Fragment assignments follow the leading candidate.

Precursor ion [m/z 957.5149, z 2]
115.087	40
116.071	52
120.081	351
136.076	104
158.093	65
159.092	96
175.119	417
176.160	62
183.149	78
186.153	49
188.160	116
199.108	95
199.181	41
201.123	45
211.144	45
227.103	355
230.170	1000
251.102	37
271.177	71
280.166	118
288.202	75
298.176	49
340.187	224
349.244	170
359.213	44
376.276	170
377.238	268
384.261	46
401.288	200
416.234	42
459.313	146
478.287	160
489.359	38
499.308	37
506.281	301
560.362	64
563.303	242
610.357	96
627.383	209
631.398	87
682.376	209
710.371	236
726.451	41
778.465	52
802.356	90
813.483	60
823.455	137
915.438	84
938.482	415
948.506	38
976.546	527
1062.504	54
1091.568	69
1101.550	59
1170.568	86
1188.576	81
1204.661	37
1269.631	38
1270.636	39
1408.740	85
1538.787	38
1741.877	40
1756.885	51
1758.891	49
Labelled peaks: Imm-F at 120.08, Imm-Y at 136.08, y1-NH3 at 158.09, y1 at 175.12, int(PE-CO) at 199.11, int(PE) at 227.10, whole tag at 230.17, int(YS) at 251.10, y2-NH3 at 271.18, y2 at 288.20, int(PEI) at 340.19, a1 at 349.24, b1 at 377.24, y3-NH3 at 384.26, y3 at 401.29, a2 at 478.29, b2 at 506.28, b3 at 563.30, y5-NH3 at 610.36, y5 at 627.38, a4 at 682.38, b4 at 710.37, y6 at 726.45, y7 at 813.48, b5 at 823.46, b6 at 938.48, parent-H2O²⁺ at 948.51, y8 at 976.55, y9 at 1091.57, b7 at 1101.55, b8-H2O at 1170.57, b8 at 1188.58, y10 at 1204.66, b9-H2O at 1269.63, b9-H2O iso1 at 1270.64, y12 at 1408.74
First choice: (+229.16)-FEGFLDYSVPEILR, secure
Chemical formula: C88[13C]4H137N18[15N]O25
Calculated monoisotopic mass: 1913.0138 Da
Precursor error: +0.8 ppm
Cleavages seen: 12 of 13
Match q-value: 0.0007
Protein: ATP-dependent RNA helicase DHX29 (Dhx29, Q6PGC1)
Position in protein: 998-1011
Protein's organism: Mus musculus
Precursor neutral mass: 1913.015 Da
Residues the ladder does not order: P10-E11

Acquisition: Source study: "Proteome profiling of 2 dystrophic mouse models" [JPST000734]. Sample: Mus musculus. Recorded for this sample: strain: C57BL/6 background; material: tibialis anterior muscle; health: mixed: healthy and Duchenne muscular dystrophy models; time: 16 weeks of age; multiplexed genotypes: wild type, mdx, mdx52 (3 mice each); fraction: IEF fraction 20. Proteins were proteolysed with trypsin. Fragment spectra were generated by HCD and measured on Q Exactive.